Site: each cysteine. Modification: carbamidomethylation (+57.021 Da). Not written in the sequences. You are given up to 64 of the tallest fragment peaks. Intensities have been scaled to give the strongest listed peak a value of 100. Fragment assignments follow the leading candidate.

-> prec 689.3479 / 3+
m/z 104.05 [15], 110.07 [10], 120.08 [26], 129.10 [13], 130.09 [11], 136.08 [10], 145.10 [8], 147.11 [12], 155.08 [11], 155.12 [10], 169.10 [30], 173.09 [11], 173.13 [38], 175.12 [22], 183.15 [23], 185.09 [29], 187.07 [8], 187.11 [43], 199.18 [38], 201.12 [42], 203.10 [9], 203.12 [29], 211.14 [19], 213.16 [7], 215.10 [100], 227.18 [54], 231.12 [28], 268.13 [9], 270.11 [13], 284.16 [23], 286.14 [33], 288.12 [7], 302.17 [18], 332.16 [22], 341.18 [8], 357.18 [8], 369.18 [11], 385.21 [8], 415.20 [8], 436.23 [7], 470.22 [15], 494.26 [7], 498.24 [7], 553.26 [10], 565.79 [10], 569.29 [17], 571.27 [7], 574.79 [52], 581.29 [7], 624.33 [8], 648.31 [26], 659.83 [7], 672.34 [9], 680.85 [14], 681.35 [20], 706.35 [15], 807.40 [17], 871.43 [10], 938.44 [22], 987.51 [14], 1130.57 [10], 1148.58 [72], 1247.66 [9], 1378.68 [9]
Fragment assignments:
147.11: y1
569.29: y5
706.35: y6
807.40: y7
938.44: y8
1148.58: y10
574.79: y10^2
1247.66: y11
624.33: y11^2
1378.68: y12
215.10: b2
286.14: b3
129.10: y1-18
130.09: y1-17
1130.57: y10-18
565.79: y10-18^2
680.85: y12-18^2
268.13: b3-18
369.18: b4-18
470.22: b5-18
571.27: b6-18
187.11: a2
145.10: int(AT-28)
155.08: int(AT-18)
173.09: int(AT)
173.13: int(TV-28)
183.15: int(PL-28)
185.09: int(TT-18)
187.07: int(DA)
201.12: int(TV)
203.10: int(TT)
203.12: int(VM-28)
211.14: int(PL)
231.12: int(VM)
270.11: int(DAT-18)
284.16: int(TTV-18)
288.12: int(DAT)
302.17: int(TTV)
332.16: int(TVM)
104.05: immonium M
110.07: immonium H
136.08: immonium Y
681.35: y12-18^2 iso1
First choice: VDATTTVMVPLMTHTGTYK
Confidence in the match: 0.99
Also possible: none
Mods: none
Formula: C90H148N22O29S2
Source protein: Angiotensinogen (ANGT, B5X4A7)
Residues: 276-294

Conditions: This sample is of Salmo salar origin. Sample conditions: material: blood serum. The digesting enzyme was trypsin. Fragmentation by HCD; spectra measured on Q Exactive.